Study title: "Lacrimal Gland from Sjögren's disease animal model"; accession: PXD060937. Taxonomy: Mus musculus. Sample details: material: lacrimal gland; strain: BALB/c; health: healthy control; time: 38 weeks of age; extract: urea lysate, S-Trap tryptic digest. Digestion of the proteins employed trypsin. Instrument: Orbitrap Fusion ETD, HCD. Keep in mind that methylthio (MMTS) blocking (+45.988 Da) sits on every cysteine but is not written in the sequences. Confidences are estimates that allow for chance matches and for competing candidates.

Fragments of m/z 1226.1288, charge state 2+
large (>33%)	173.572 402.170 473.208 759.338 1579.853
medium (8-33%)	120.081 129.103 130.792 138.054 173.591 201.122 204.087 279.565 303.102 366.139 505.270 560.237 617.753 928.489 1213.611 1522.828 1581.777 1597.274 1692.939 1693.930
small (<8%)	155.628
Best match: (ac)-MEVASQALGPLVTELYDVQAFK
Reliability: 90%
Alternative assignments: none
Modified residues: acetylation on the N-terminus; Formula: C111H175N25O35S; Calculated monoisotopic mass: 2450.2403 Da; Error: +1.1 ppm; From protein: Uridine 5'-monophosphate synthase (Umps, P13439); Protein's organism: Mus musculus; Order not shown by the fragments: M1-E2, Q6-A7, P10-V12, T13-K22
Marked peaks: 120.081 = imm. F | 129.103 = y1-H2O | 201.122 = int VT | 303.102 = b2 | 402.170 = b3 | 473.208 = b4 | 560.237 = b5 | 759.338 = b7 | 1213.611 = y10 | 1522.828 = y13 | 1579.853 = y14 | 1692.939 = y15 | 1693.930 = y15+i